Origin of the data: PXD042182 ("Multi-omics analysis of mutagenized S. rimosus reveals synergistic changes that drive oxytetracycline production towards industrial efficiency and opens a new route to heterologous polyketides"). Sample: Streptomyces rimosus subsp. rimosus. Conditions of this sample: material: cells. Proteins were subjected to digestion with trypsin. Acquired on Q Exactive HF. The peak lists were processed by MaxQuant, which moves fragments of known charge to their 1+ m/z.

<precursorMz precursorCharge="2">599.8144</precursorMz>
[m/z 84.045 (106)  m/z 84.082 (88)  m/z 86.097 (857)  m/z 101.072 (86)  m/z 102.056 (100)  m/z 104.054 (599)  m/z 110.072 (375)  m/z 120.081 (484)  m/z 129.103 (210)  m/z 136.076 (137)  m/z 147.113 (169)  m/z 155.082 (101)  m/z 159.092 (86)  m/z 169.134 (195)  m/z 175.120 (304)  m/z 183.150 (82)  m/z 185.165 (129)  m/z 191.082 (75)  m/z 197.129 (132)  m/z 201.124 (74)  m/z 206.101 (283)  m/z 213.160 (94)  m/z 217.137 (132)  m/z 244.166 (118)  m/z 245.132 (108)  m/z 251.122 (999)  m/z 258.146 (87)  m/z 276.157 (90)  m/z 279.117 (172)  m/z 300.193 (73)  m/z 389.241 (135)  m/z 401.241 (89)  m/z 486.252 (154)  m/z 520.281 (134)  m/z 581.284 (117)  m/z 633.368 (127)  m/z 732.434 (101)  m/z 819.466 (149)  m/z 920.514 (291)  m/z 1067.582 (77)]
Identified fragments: y1 +K = 147.113 | y2 +E = 276.157 | y3 +I = 389.241 | y4 +M = 520.281 | y5 +L = 633.368 | y6 +V = 732.434 | y7 +S = 819.466 | y8 +T = 920.514 | y9 +F = 1067.582 | b2 +MF = 279.117 | y1-H2O = 129.103 | y2-H2O = 258.146 | a2 = 251.122 | internal VL-CO = 185.165 | internal VL = 213.160 | internal LM-CO = 217.137 | internal LM = 245.132 | internal SVL = 300.193 | internal TSVL = 401.241 | immonium E-H2O = 84.045 | immonium K-NH3 = 84.082 | immonium L/I = 86.097 | immonium E = 102.056 | immonium M = 104.054 | immonium F = 120.081
ID: MFTSVLMIEK (very high, 99%)
Share of listed intensity explained: 71%; Backbone bonds with an ion: 9 of 9; Taxon: Streptomyces rimosus